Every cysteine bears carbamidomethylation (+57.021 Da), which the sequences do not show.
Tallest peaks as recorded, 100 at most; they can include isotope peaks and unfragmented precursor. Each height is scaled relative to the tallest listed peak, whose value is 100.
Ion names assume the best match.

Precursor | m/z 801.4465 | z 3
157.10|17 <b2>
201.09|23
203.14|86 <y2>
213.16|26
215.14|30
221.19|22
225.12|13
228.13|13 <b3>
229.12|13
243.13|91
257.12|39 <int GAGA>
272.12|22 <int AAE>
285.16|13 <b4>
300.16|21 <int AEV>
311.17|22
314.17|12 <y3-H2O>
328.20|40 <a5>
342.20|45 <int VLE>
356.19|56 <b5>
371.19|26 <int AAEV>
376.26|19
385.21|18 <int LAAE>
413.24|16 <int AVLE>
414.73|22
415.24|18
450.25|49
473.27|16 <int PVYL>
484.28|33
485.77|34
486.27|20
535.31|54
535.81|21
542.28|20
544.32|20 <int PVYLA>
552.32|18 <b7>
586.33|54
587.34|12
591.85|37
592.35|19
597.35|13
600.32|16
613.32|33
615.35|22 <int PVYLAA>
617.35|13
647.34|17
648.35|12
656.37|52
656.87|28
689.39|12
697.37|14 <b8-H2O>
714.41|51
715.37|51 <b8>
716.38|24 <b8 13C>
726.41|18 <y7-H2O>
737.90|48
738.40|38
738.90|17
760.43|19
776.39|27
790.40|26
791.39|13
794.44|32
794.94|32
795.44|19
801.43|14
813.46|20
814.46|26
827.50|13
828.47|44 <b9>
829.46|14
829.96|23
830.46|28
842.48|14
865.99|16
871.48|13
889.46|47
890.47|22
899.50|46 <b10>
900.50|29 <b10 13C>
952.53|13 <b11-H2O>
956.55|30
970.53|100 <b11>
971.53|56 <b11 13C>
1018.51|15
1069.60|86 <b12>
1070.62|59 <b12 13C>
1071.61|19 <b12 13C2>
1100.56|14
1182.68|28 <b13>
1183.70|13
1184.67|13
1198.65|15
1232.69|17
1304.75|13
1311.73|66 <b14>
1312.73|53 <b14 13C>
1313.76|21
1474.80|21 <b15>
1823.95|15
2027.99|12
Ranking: {"VGAGAPVYLAAVLEYLAAEVLELA": "99%"}
Mass error: +1.3 ppm | Matched intensity: 43% | Bonds covered: 14 of 23 | Order not shown by the fragments: V1-G2, P6-V7, L16-E22, L23-A24

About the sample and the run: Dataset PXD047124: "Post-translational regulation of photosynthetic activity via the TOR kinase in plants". The specimen is from Nicotiana benthamiana. Recorded for this sample: material: leaf; treatment: AZD-8055 (TOR inhibitor); dose: 10 µM. The protein sample was treated with trypsin for digestion. Which instrument and fragmentation? Q Exactive and HCD.